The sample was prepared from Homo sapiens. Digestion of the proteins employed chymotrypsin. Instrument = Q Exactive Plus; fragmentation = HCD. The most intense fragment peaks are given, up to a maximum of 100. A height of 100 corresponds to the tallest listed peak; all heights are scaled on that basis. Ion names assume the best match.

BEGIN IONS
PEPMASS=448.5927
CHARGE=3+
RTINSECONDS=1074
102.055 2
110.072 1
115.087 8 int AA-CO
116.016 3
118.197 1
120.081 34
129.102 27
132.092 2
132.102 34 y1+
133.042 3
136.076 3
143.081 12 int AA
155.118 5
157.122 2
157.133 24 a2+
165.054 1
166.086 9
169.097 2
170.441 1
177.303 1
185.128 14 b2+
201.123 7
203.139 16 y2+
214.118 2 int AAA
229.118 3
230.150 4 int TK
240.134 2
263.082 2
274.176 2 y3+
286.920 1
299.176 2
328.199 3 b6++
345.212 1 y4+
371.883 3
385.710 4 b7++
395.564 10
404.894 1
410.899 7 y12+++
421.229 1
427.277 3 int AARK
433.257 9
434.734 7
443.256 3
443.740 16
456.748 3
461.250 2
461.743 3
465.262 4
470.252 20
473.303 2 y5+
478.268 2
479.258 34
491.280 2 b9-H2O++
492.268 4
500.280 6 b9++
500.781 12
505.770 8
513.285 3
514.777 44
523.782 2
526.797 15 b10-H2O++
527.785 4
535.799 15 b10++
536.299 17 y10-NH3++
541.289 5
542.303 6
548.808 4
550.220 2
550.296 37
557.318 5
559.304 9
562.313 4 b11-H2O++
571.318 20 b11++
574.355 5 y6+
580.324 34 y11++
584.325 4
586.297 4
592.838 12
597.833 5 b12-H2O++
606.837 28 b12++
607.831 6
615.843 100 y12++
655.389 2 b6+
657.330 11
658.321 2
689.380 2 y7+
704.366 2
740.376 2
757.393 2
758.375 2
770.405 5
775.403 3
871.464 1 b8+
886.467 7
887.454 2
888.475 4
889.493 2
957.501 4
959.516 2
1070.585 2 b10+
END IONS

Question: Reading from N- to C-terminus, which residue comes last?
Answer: L/I, leucine or isoleucine.

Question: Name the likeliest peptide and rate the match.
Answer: IAARKDDTKAAAL
Posterior probability: 99%